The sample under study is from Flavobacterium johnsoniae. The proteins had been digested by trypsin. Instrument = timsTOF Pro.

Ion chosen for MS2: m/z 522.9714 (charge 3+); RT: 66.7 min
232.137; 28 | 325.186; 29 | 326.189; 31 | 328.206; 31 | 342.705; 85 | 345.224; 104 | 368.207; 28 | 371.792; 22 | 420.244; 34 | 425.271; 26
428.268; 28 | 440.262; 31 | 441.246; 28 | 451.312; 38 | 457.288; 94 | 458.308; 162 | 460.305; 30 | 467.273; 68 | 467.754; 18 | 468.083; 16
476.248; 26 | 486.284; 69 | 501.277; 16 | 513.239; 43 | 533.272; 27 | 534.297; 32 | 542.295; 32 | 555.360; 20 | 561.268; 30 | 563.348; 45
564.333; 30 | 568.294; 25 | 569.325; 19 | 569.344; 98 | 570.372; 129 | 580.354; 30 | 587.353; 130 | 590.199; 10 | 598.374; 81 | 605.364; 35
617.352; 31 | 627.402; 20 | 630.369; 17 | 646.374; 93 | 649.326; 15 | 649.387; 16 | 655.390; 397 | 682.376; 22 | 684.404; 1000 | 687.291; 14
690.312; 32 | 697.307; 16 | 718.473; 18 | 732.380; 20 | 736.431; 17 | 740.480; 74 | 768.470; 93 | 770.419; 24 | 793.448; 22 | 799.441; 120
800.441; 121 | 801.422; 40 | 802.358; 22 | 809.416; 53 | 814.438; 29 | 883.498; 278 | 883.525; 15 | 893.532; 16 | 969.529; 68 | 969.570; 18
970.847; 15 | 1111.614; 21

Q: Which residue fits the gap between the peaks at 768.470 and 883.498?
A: The residue matching the gap of 115.028 is aspartate (D), residue mass 115.027.

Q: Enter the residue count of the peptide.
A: It has 15 residues.

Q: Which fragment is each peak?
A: y2 (232.137), y6(2+) (342.705), y3 (345.224), y4 (458.308), b5-18 (467.273), y5-18 (569.344), a6 (570.372), b6-18 (580.354), y5 (587.353), b6 (598.374), b7 (655.390), y6 (684.404), a8 (740.480), b8 (768.470), y7 (799.441), y7+i (800.441), b9 (883.498), y9 (969.529)

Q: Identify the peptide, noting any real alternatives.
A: RVGATLGIDPELLGR
Confidence: 0.99

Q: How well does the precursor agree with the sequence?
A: Since the calculated m/z is 522.9703, the error works out to +2.2 ppm.

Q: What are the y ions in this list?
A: y2, y3, y4, y5, y6, y7 and y9.